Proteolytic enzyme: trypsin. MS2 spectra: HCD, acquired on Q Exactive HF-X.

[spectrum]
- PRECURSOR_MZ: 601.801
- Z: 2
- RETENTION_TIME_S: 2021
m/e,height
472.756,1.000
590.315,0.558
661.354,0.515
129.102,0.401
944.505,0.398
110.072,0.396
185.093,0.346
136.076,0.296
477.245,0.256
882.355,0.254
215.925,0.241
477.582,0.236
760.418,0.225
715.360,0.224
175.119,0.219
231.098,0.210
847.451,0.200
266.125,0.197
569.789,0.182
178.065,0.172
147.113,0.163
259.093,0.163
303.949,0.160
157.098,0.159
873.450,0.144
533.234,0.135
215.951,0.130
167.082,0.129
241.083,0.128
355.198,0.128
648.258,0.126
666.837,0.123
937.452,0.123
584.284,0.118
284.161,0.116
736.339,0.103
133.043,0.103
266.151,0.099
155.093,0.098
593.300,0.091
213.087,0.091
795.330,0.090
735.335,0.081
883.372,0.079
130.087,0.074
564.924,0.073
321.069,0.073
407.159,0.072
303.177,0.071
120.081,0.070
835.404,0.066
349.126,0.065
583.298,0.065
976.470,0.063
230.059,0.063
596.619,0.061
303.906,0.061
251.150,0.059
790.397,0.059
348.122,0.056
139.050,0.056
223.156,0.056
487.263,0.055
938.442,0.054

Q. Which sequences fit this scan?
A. EEPSVAPTSTGK, probability 0.99

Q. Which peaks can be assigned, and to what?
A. 129.102 y1-H2O, 130.087 y1-NH3, 147.113 y1, 231.098 a2, 241.083 b2-H2O, 259.093 b2, 266.151 int PSV-H2O, 284.161 int PSV, 355.198 int PSVA, 472.756 y10++, 590.315 y6, 661.354 y7, 760.418 y8, 847.451 y9, 944.505 y10
Likely co-fragmented peptide: C(cam)C(cam)SFDGDADR (2+), giving 175.119 y1, 321.069 b2, 533.234 y5, 648.258 y6, 795.330 y7, 882.355 y8